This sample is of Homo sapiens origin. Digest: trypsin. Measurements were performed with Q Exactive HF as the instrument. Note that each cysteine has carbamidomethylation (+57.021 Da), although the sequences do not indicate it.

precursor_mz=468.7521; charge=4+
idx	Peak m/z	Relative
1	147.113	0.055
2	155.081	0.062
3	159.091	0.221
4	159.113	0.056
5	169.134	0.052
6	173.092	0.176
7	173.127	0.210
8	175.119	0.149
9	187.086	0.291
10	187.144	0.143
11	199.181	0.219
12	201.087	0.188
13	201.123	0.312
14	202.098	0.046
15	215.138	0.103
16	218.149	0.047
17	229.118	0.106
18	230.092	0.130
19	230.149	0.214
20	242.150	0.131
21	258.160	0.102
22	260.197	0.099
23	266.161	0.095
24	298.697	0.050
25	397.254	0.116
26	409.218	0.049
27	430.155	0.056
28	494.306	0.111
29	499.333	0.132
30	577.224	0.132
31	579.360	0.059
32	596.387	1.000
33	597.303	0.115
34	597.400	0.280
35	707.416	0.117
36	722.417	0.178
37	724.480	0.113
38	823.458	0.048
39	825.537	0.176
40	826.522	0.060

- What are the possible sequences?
  - AEDNFEDIITKPPVRK	firm, 99%

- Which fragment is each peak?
  y1 at 147.113 | a2 at 173.092 | b2 at 201.087 | y5 2+ at 298.697 | b4 at 430.155 | y4 at 499.333 | b5 at 577.224 | y5-NH3 at 579.360 | y5 at 596.387 | y6 at 724.480 | y7 at 825.537

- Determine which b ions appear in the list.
  b2, b4 and b5.

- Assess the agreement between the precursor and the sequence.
  m/z calculated: 468.7520. Resulting error: +0.2 ppm.